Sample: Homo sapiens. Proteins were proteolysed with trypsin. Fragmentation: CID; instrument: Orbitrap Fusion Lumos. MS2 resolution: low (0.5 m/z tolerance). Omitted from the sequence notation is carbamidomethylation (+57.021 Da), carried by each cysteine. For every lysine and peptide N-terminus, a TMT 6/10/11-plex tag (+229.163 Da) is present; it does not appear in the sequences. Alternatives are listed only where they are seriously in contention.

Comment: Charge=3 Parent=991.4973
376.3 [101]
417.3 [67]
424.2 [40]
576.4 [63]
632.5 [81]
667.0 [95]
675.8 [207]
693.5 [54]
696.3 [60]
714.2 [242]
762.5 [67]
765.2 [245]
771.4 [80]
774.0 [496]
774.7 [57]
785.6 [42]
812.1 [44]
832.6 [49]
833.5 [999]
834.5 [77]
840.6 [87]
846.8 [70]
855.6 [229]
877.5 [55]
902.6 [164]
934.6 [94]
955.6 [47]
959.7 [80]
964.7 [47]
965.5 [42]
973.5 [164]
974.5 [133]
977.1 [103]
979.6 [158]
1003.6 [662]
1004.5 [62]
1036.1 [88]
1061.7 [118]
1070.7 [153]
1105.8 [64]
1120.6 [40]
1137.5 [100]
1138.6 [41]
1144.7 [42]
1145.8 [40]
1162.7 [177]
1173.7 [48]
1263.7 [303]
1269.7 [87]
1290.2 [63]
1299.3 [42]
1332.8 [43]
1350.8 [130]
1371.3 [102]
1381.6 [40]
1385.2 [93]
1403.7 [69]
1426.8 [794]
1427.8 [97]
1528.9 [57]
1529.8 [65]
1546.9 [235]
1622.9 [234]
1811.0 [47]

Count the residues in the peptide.
Length: 23 residues.

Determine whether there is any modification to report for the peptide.
No, nothing to report.

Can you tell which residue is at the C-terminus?
K, that is, lysine.

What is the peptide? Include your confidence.
NIEGQMTPYYPVGMGNGTPCSLK (secure, 99%)

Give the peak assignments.
y5 = 833.5, b10 = 1426.8, b7 = 1003.6, y13²⁺ = 774.0, b9 = 1263.7, y13-H2O²⁺ = 765.2, b10²⁺ = 714.2, y13 = 1546.9, b12 = 1622.9, y14²⁺ = 855.6, y11²⁺ = 675.8, y9 = 1162.7, b6 = 902.6, y7-H2O = 973.5, b18²⁺ = 1070.7, y11 = 1350.8, b18-H2O²⁺ = 1061.7, y1 = 376.3, b10 13C = 1427.8, y11-H2O²⁺ = 667.0, y6 = 934.6, y17²⁺ = 1036.1, b13²⁺ = 840.6, b9²⁺ = 632.5, b5 = 771.4, y5 13C = 834.5, y5²⁺ = 417.3, b11²⁺ = 762.5, y13-NH3 = 1529.8, y8 = 1105.8, b22-H2O²⁺ = 1290.2, y3 = 576.4, b7 13C = 1004.5, y13-H2O = 1528.9, b14 = 1811.0, b12²⁺ = 812.1, y11-H2O = 1332.8, b22²⁺ = 1299.3, y9-H2O = 1144.7